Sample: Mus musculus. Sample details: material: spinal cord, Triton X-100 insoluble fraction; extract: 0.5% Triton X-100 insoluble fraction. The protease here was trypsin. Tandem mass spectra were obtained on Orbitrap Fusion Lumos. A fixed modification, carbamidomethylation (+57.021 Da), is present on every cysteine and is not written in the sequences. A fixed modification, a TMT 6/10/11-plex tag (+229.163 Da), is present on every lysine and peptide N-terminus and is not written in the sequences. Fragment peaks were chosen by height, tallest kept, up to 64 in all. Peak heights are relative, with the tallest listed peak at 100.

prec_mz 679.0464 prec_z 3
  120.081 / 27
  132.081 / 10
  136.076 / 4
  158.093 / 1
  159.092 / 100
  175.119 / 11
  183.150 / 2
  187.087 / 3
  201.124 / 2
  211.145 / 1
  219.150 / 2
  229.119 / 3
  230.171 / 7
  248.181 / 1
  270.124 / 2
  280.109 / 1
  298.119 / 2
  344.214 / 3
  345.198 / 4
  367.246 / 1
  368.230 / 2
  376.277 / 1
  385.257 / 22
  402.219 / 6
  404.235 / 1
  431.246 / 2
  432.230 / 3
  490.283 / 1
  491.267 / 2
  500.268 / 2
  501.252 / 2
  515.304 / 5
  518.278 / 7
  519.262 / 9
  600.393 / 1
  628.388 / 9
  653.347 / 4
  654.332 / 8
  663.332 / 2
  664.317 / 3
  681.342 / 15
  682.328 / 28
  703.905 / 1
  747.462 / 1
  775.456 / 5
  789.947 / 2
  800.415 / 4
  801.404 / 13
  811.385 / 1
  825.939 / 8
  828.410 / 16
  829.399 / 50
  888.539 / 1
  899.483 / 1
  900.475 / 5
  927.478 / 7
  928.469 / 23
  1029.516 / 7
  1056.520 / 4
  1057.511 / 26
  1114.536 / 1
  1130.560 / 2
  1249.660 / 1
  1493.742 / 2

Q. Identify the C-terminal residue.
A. R, that is, arginine.

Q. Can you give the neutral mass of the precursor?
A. 2034.117 Da, obtained as 3 × (m/z − 1.00728).

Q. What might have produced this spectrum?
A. GDLLFLTNFREDPIR 99%

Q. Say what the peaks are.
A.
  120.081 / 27 F immonium
  132.081 / 10 n/a
  136.076 / 4 n/a
  158.093 / 1 y1-NH3
  159.092 / 100 n/a
  175.119 / 11 y1
  183.150 / 2 n/a
  187.087 / 3 n/a
  201.124 / 2 n/a
  211.145 / 1 n/a
  219.150 / 2 n/a
  229.119 / 3 n/a
  230.171 / 7 cleaved tag
  248.181 / 1 n/a
  270.124 / 2 n/a
  280.109 / 1 n/a
  298.119 / 2 n/a
  344.214 / 3 n/a
  345.198 / 4 n/a
  367.246 / 1 y3-H2O
  368.230 / 2 y3-NH3
  376.277 / 1 n/a
  385.257 / 22 y3
  402.219 / 6 b2
  404.235 / 1 n/a
  431.246 / 2 n/a
  432.230 / 3 n/a
  490.283 / 1 n/a
  491.267 / 2 n/a
  500.268 / 2 n/a
  501.252 / 2 n/a
  515.304 / 5 b3
  518.278 / 7 n/a
  519.262 / 9 n/a
  600.393 / 1 a4
  628.388 / 9 b4
  653.347 / 4 n/a
  654.332 / 8 n/a
  663.332 / 2 n/a
  664.317 / 3 n/a
  681.342 / 15 n/a
  682.328 / 28 n/a
  703.905 / 1 b10^2
  747.462 / 1 a5
  775.456 / 5 b5
  789.947 / 2 n/a
  800.415 / 4 n/a
  801.404 / 13 n/a
  811.385 / 1 n/a
  825.939 / 8 b12^2
  828.410 / 16 n/a
  829.399 / 50 n/a
  888.539 / 1 b6
  899.483 / 1 n/a
  900.475 / 5 n/a
  927.478 / 7 n/a
  928.469 / 23 n/a
  1029.516 / 7 y8-NH3
  1056.520 / 4 n/a
  1057.511 / 26 n/a
  1114.536 / 1 n/a
  1130.560 / 2 y9-NH3
  1249.660 / 1 n/a
  1493.742 / 2 n/a

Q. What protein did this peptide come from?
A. Signal peptidase complex catalytic subunit SEC11C (Sec11c, Q9D8V7), residues 76 to 90.